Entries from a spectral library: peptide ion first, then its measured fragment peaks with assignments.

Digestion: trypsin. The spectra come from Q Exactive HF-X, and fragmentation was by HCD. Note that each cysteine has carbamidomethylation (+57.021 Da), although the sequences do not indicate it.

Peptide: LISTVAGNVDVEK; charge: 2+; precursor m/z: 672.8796
120.083	59	?
129.104	23	y(1)-H2O
130.088	10	y(1)-NH3
136.077	13	?
145.099	11	?
147.115	27	y(1)
173.095	9	?
173.131	12	internal IS-CO
183.152	17	?
189.089	9	internal ST
199.183	100	a(2)
201.126	10	internal IS
207.116	24	?
227.178	41	b(2)
235.111	13	?
263.070	10	?
270.145	14	?
318.149	17	?
397.250	11	b(4)-H2O
407.235	10	?
418.272	12	?
465.748	11	?
466.249	19	?
490.257	12	y(4)
565.346	11	?
572.291	20	?
584.289	12	?
722.298	12	?
760.393	37	y(7)
822.466	12	?
831.431	69	y(8)
871.451	16	?
930.503	20	y(9)
936.490	12	?
937.493	26	?
1008.533	20	?
1031.555	11	y(10)
1081.590	10	?
1109.578	17	?
1118.583	59	y(11)
Confidence: firm, 99%

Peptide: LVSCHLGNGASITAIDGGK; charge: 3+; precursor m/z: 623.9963
129.104	8	y(1)-H2O
141.104	9	?
147.115	10	y(1)
157.136	9	?
169.100	11	?
173.131	7	?
185.131	9	?
185.167	43	a(2)
186.126	100	y(2)-H2O
199.183	57	?
201.126	11	?
213.163	16	b(2)
214.122	39	?
227.178	50	?
261.159	14	y(3)
298.217	43	?
376.188	11	y(4)
384.194	7	?
385.134	6	internal SCH
489.275	10	y(5)
502.245	7	?
507.266	7	?
520.244	7	?
560.311	12	y(6)
635.272	7	?
661.361	30	y(7)
678.315	20	?
734.396	19	?
736.321	19	?
791.400	9	?
829.413	9	y(17)++
837.370	44	?
847.481	13	?
861.480	12	y(9)
948.532	12	?
950.455	23	?
971.564	23	?
1019.518	7	?
1021.493	52	?
1035.564	59	?
Confidence: firm, 99%